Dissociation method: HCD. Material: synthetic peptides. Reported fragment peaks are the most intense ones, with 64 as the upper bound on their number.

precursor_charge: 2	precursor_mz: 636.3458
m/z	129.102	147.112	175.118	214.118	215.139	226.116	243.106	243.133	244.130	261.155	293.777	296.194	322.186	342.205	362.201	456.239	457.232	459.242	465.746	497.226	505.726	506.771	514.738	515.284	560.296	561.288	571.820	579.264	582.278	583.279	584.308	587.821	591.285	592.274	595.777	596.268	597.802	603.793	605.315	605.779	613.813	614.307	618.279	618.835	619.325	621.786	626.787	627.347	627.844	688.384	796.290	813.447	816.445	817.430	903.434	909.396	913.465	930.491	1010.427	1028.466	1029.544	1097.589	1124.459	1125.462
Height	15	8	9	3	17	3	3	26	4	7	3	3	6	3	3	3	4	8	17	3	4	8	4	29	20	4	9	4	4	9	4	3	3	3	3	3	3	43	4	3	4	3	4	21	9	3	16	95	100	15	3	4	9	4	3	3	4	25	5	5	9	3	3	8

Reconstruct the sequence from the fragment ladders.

Neutral mass 1270.677 Da (precursor m/z 636.3458, 2+).

y ions, from the C-terminus, starting at water plus a proton (19.018):
y1 175.118: +156.100 = R
y2 322.186: +147.068 = F
y3 459.242: +137.056 = H
y4 560.296: +101.054 = T
y5 688.384: +128.088 = K
y6 816.445: +128.061 = Q
y7 930.491: +114.046 = N
y8 1029.544: +99.053 = V
Last y -> MH+ (whole peptide): 242.14 = a gap that may be E + L/I, or K + N (this step gives no order)

Series: b; read from: N-terminus; start: a proton (1.007):
b2 243.133: +242.126 = a gap that may be E + L/I, or K + N (this step gives no order)
b3 342.205: +99.072 = V
b4 456.239: +114.034 = N
b5 584.308: +128.069 = Q
b7 813.447: +229.139 = a gap that may be K + T (this step gives no order)
b9 1097.589: +284.142 = a gap that may be F + H, or Q + R (this step gives no order)
From the last b ion to the whole peptide (MH+, less water): 156.08 = R

So far the sequence reads (242.126 Da)VNQKTHFR, with masses in place of the unread parts.

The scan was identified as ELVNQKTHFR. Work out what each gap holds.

The gap of 242.126 is EL, calculated 242.127.
The peptide's calculated mass is 1270.678 Da.

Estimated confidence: very high
Fragment annotation: 175.12 [y(1)] | 214.12 [int. VN] | 215.14 [a(2)] | 243.11 [int. NQ] | 243.13 [b(2)] | 322.19 [y(2)] | 342.21 [b(3)] | 456.24 [b(4)] | 457.23 [y(7)-NH3++] | 459.24 [y(3)] | 465.75 [y(7)++] | 506.77 [y(8)-NH3++] | 515.28 [y(8)++] | 560.30 [y(4)] | 571.82 [y(9)++] | 584.31 [b(5)] | 627.35 [prec-H2O++] | 627.84 [prec-NH3++] | 688.38 [y(5)] | 813.45 [b(7)] | 816.45 [y(6)] | 913.47 [y(7)-NH3] | 930.49 [y(7)] | 1029.54 [y(8)] | 1097.59 [b(9)]